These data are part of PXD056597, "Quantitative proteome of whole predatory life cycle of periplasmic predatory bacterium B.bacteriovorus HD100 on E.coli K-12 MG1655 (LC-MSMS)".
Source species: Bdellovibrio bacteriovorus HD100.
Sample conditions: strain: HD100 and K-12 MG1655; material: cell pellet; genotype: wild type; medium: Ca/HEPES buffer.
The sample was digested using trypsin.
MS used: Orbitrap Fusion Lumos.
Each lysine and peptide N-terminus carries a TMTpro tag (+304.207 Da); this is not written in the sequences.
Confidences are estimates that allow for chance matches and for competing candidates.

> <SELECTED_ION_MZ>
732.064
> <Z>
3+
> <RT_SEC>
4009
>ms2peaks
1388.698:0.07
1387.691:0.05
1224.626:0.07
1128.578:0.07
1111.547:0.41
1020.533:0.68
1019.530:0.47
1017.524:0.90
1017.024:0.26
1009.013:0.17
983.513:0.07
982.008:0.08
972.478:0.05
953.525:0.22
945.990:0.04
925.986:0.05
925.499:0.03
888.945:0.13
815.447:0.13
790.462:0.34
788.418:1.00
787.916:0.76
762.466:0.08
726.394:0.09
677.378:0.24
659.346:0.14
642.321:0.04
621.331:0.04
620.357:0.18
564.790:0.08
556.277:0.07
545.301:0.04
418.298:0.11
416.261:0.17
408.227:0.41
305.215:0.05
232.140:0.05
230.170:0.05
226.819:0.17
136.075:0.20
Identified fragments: 136.08 imm(Y), 232.14 y_2, 305.22 cleaved tag, 408.23 y_7 2+, 416.26 y_4, 418.30 b_1, 545.30 y_5, 556.28 y_10-NH3 2+, 564.79 y_10 2+, 620.36 b_3, 621.33 y_11 2+, 642.32 y_6-NH3, 659.35 y_6, 677.38 b_4, 726.39 p-NH3 3+, 762.47 a_5, 787.92 y_14 2+, 788.42 y_14 2+ iso1, 790.46 b_5, 815.45 y_7, 888.95 y_16 2+, 953.53 b_6, 1111.55 y_10-NH3, 1128.58 y_10, 1224.63 y_11-NH3, 1387.69 y_12-NH3, 1388.70 y_12-NH3 iso1
Likeliest peptide: LSDGIYLPTDRNEAIGR
Match confidence: 99%
Taxon: Bdellovibrio bacteriovorus; Residues the ladder does not order: S2-D3, P8-D10, A14-I15, G16-R17